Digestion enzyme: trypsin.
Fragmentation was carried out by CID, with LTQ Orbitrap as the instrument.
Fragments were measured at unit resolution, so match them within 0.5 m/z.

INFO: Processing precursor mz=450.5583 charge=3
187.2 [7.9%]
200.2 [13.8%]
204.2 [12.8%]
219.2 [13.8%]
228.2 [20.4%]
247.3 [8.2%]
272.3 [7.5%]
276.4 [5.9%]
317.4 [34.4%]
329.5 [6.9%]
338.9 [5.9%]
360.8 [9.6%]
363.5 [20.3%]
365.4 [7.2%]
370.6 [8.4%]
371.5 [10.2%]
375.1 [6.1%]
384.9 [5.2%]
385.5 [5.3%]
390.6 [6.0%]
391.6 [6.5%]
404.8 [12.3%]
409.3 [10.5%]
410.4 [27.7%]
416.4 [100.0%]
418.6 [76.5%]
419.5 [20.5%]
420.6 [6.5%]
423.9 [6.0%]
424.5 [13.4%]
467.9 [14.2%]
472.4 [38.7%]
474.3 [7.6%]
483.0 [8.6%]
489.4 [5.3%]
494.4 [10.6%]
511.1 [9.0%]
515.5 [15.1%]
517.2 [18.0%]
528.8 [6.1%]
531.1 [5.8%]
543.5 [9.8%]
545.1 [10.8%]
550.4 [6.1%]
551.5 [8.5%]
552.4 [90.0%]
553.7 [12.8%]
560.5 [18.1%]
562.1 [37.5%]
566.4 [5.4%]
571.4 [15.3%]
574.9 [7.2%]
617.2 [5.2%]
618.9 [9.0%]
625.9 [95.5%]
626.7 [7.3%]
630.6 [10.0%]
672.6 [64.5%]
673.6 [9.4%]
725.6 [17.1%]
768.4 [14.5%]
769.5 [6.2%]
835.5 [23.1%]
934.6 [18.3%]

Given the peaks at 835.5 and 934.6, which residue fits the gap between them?
The gap comes to 99.1. The residue that fits is valine (V), residue mass 99.1.

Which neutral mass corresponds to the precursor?
Mass (neutral) 1348.653 Da, computed as (m/z − 1.00728) × 3.

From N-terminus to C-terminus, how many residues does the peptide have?
It has 12 residues.

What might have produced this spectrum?
#1 VFKDDDDVVIGK (99%)

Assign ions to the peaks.
y4 at 416.4, y11++ at 625.9, y10++ at 552.4, b7++ at 418.6, b4-H2O at 472.4, y3 at 317.4, b7 at 835.5, b8 at 934.6, y5 at 515.5, b8++ at 467.9, a2 at 219.2, y2 at 204.2, b7-H2O++ at 409.3, y6 at 630.6, y10-H2O++ at 543.5, b6++ at 360.8, b2 at 247.3, y2-NH3 at 187.2

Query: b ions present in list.
b2, b6, b7 and b8.

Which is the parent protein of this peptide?
Actin-related protein 2/3 complex subunit 2 (ARPC2, O15144), residues 168 to 179.

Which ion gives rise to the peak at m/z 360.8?
The m/z 360.8 peak is b6++, meaning the first 6 residues (VFKDDD), charge 2+.